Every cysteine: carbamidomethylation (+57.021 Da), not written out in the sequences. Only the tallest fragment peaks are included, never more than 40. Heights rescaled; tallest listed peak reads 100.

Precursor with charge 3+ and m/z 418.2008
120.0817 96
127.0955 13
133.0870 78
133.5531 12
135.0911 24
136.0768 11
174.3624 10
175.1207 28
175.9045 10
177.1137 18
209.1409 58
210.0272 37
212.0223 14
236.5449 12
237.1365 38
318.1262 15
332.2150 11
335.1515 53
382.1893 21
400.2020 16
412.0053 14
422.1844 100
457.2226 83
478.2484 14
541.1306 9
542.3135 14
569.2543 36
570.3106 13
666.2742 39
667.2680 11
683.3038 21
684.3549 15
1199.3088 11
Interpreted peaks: 175.12 y1 +R; 335.15 y2 +C; 422.18 y3 +S; 569.25 y4 +F; 683.30 y5 +N; 237.14 b2 +HV; 400.20 b3 +Y; 457.22 b4 +G; 570.31 b5 +L; 684.35 b6 +N; 318.13 y2-NH3; 666.27 y5-NH3; 382.19 b3-H2O; 209.14 a2; 542.31 a5; 120.08 imm. F; 136.08 imm. Y
Call: HVYGLNFSCR
P(correct): 99%
Modified residues: only the fixed ones | Elemental formula: C55H81N17O15S | Precursor mass error: -1.0 ppm | Intensity explained: 69% | Organism: Trichoplusia ni | Neutral mass: 1251.581 Da | Order taken from the database: H1-V2

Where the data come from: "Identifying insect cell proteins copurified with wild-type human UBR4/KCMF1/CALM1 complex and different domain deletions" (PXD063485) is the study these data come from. The biological source of the sample is Trichoplusia ni. Digestion: trypsin. MS instrument: Orbitrap Exploris 480 | fragmentation: HCD.